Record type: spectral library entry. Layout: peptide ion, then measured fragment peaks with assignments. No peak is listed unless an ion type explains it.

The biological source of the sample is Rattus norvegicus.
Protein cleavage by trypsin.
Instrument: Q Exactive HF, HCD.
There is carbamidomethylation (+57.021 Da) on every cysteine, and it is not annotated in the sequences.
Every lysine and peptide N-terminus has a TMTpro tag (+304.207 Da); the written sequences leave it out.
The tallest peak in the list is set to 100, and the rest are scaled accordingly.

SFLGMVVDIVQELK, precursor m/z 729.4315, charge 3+
1153.622 [14] b8
939.529 [26] b6
840.461 [73] b5
821.506 [7] y4
812.466 [16] a5
709.420 [90] b4
693.447 [10] y3
675.435 [8] y3-H2O
652.399 [14] b3
564.404 [38] y2
539.315 [17] b2
451.320 [100] y1
392.246 [11] b1
314.171 [7] internal VVD
305.214 [36] tag ion
229.119 [8] internal DI
228.135 [8] internal VQ
201.124 [8] internal DI-CO
171.113 [9] internal LG
120.081 [62] imm. F
Assignment confidence: 99%

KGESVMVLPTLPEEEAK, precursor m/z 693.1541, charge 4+
1452.876 [2] b8
1339.793 [3] b7
1240.723 [4] b6
1109.683 [2] b5
1006.539 [11] y6
909.487 [6] y5
891.474 [2] y5-H2O
816.987 [3] b10-H2O 2+
780.444 [12] y4
762.433 [4] y4-H2O
726.942 [30] b8 2+
670.399 [81] b7 2+
651.401 [13] y3
633.390 [4] y3-H2O
620.865 [100] b6 2+
555.345 [48] b5 2+
546.340 [3] b5-H2O 2+
522.358 [30] y2
505.811 [14] b4 2+
503.773 [6] y6 2+
496.805 [2] b4-H2O 2+
485.188 [5] internal PEEE
462.295 [5] b3 2+
451.320 [48] y1
369.262 [2] b1 2+
356.146 [14] internal PEE
312.192 [3] internal LPT
305.215 [10] tag ion
294.182 [7] internal LPT-H2O
261.682 [2] y2 2+
259.093 [4] internal EE
241.082 [5] internal EE-H2O
227.103 [26] internal PE
211.144 [3] internal LP
199.108 [25] internal PT
181.097 [19] internal PT-H2O
171.113 [6] internal PT-CO
Assignment confidence: 99%

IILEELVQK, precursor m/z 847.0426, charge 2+
1114.706 [7] b7
1049.615 [4] y6
1015.637 [18] b6
987.641 [4] a6
920.570 [4] y5
902.553 [40] b5
874.557 [5] a5
791.532 [7] y4
773.510 [22] b4
678.448 [15] y3
644.467 [23] b3
616.472 [4] a3
579.379 [25] y2
562.352 [13] y2-NH3
561.369 [3] y2-H2O
531.383 [50] b2
503.388 [7] a2
485.261 [9] internal ILEE
451.320 [56] y1
418.299 [100] b1
390.304 [48] a1
372.176 [8] internal LEE
305.214 [52] tag ion
259.093 [4] internal EE
243.134 [7] internal LE
227.176 [4] internal IL
215.139 [3] internal LE-CO
Assignment confidence: 99%